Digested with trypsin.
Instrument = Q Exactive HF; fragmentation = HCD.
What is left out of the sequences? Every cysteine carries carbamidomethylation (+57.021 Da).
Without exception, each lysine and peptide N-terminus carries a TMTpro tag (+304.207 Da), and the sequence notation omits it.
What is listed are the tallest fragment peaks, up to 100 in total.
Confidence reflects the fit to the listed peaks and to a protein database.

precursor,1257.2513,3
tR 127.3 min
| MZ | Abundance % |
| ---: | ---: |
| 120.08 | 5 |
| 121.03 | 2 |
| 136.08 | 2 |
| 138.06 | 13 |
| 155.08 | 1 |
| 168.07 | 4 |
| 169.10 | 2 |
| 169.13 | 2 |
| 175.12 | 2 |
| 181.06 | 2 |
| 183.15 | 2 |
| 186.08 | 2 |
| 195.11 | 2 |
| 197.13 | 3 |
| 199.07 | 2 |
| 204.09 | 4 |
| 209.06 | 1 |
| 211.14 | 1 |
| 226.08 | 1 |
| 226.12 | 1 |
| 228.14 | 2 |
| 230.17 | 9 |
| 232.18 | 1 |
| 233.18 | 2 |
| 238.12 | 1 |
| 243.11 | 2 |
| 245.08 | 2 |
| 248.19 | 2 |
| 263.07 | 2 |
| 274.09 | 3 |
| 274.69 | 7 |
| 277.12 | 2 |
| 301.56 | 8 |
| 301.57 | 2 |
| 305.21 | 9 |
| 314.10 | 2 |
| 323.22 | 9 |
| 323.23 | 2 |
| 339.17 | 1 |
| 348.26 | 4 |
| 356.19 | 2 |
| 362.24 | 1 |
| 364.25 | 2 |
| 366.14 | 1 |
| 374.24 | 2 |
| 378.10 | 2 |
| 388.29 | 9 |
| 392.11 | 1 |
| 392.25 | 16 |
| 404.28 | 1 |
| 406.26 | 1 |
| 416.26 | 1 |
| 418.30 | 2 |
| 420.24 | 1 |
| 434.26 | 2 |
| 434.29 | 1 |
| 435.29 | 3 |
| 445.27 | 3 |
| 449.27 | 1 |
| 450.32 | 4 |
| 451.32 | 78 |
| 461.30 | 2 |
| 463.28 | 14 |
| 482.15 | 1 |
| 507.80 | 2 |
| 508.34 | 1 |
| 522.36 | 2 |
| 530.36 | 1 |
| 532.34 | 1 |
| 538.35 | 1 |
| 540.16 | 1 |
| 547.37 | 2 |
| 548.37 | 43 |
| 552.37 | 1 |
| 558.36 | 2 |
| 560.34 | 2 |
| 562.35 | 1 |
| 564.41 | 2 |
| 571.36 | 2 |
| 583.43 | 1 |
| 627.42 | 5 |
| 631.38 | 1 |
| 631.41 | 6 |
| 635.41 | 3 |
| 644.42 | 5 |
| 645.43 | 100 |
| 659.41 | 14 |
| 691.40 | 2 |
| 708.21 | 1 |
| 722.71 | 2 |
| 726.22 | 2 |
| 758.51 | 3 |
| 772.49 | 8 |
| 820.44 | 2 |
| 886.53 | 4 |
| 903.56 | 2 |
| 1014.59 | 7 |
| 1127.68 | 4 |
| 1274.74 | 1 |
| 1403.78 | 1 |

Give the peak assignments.
- y1 +K, 451.32
- y2 +P, 548.37
- y2++, 274.69
- y3 +P, 645.43
- y3++, 323.22
- y4 +L, 758.51
- b1 +S, 392.25
- b2 +A, 463.28
- b3 +P, 560.34
- b4 +V, 659.41
- b5 +L, 772.49
- b6 +N, 886.53
- b7 +Q, 1014.59
- b8 +I, 1127.68
- b9 +F, 1274.74
- b10 +E, 1403.78
- y1-NH3, 434.29
- y2-H2O, 530.36
- y3-H2O, 627.42
- b2-H2O, 445.27
- a1, 364.25
- a2, 435.29
- a3, 532.34
- a4, 631.41
- int. AP, 169.10
- int. PV-CO, 169.13
- int. LP-CO, 183.15
- int. PP, 195.11
- int. PV, 197.13
- int. LP, 211.14
- int. LN, 228.14
- int. NQ, 243.11
- int. DE, 245.08
- int. DM[Oxidation], 263.07
- int. FE, 277.12
- int. LNQ, 356.19
- int. DM[Oxidation]D, 378.10
- int. M[Oxidation]DE, 392.11
- imm(F), 120.08
- whole tag, 305.21

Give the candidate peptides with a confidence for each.
- SAPVLNQIFEEGES[Phospho]DDEFDM[Oxidation]DENLPPK, 99%

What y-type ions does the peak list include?
y1, y2, y3 and y4.

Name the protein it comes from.
SNF-related serine/threonine-protein kinase (Snrk, Q8VDU5), residues 482 to 508.